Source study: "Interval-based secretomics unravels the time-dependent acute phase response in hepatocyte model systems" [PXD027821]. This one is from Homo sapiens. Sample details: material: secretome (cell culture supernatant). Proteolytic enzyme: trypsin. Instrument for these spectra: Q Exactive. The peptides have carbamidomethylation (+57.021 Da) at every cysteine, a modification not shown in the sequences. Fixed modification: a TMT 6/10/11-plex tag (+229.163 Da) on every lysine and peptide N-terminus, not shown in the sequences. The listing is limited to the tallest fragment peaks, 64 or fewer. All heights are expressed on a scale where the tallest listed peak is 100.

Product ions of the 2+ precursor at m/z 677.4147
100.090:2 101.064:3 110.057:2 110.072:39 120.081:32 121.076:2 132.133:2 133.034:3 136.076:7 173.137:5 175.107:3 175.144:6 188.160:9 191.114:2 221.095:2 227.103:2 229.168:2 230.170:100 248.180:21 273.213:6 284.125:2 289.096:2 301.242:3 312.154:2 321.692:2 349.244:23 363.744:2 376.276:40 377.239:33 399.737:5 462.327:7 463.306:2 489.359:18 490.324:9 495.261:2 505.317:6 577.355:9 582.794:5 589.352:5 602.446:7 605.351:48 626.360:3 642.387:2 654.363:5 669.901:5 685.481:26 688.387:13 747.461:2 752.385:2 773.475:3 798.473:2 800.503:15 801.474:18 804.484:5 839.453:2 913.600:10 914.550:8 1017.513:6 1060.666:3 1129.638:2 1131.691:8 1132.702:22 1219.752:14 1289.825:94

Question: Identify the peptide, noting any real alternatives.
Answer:
1. FLDM[+15.9949]LIK	0.99

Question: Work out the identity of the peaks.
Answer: F immonium at 120.08, tag ion at 230.17, a(1) at 349.24, y(1) at 376.28, b(1) at 377.24, a(2) at 462.33, y(2) at 489.36, b(2) at 490.32, a(3) at 577.36, y(3) at 602.45, b(3) at 605.35, y(4)-64 at 685.48, b(4)-64 at 688.39, b(4) at 752.39, y(5)-64 at 800.50, b(5)-64 at 801.47, b(6)-64 at 914.55

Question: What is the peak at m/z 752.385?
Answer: The peak at m/z 752.385 is the ion b(4), which here means the first 4 residues (FLDM), charge 1+.

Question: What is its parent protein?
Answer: Apolipoprotein B-100 (APOB, P04114), residues 2419 to 2425.